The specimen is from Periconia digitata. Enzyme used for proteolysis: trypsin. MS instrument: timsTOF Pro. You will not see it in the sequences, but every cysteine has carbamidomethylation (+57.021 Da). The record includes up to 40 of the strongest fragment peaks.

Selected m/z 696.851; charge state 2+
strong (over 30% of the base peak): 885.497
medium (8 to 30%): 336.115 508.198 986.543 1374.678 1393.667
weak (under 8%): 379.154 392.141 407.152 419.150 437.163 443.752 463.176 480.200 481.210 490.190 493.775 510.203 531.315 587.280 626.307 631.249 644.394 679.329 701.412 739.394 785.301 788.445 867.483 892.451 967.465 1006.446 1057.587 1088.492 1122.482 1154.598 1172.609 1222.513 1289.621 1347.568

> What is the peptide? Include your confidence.
GYDATPSGLAEALK (prob. 99%)

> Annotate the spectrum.
y5 (531.315) | y6 (644.394) | y7 (701.412) | y8 (788.445) | y9 (885.497) | y10 (986.543) | y10^2+ (493.775) | y11 (1057.587) | y12 (1172.609) | b3 (336.115) | b4 (407.152) | b5 (508.198) | y9-H2O (867.483) | y12-H2O (1154.598) | b5-H2O (490.190)

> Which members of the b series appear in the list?
b3, b4 and b5.